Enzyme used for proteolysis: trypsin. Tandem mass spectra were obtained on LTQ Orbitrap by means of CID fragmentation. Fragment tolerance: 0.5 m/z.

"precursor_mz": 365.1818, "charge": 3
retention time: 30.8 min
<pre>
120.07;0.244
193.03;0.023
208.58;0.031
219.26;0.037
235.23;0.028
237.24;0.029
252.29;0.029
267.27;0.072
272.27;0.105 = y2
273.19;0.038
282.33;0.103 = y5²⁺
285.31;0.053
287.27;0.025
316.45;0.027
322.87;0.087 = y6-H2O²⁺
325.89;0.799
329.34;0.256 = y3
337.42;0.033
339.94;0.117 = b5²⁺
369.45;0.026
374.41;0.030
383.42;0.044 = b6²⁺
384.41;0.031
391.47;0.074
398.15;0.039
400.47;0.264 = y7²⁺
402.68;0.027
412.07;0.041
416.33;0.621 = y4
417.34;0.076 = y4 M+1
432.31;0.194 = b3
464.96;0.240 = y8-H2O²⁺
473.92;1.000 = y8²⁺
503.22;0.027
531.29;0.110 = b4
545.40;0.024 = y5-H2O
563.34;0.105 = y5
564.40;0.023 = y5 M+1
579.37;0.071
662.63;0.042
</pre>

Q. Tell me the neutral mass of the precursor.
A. Applying (m/z − 1.00728) × 3 yields 1092.524 Da.

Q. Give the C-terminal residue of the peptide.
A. The residue is arginine (R).

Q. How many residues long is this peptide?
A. 9 amino acid residues.

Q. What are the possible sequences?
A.
  FFHVFSGPR | 99%

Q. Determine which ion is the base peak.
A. What appears at m/z 473.92 is y8²⁺, namely the last 8 residues (FHVFSGPR), charge 2+.

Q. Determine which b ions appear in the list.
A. b3, b4, b5 and b6.